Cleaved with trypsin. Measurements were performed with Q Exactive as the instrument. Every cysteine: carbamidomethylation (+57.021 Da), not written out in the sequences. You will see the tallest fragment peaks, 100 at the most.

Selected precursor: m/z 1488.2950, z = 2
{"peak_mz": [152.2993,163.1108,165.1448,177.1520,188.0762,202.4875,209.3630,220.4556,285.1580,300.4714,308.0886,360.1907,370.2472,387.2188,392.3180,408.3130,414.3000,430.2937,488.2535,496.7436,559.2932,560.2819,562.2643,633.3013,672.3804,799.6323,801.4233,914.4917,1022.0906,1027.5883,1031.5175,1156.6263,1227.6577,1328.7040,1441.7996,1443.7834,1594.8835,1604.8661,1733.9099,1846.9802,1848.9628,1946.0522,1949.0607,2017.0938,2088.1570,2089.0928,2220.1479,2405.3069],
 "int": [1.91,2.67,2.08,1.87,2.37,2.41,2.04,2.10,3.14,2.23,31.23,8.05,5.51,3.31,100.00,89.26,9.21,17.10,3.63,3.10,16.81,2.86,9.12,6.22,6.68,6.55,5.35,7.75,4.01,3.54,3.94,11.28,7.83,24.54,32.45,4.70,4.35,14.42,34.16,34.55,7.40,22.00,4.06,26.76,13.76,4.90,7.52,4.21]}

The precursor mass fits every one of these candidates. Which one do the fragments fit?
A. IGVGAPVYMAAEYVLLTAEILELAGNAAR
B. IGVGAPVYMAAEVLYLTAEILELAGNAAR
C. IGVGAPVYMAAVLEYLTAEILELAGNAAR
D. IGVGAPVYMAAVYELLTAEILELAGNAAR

C
Matches among the b and y ions: 13 for A, 14 for B, 16 for C and 14 for D.

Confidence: 99%
Labelled peaks: [(360.1907, "int(PVY)"), (488.2535, "y5"), (559.2932, "y6"), (562.2643, "int(PVYMA)"), (633.3013, "int(PVYMAA)"), (672.3804, "y7"), (801.4233, "y8"), (914.4917, "y9"), (1027.5883, "y10"), (1156.6263, "y11"), (1227.6577, "y12"), (1328.7040, "y13"), (1441.7996, "y14"), (1604.8661, "y15"), (1733.9099, "y16"), (1846.9802, "y17"), (1946.0522, "y18"), (2017.0938, "y19"), (2088.1570, "y20")]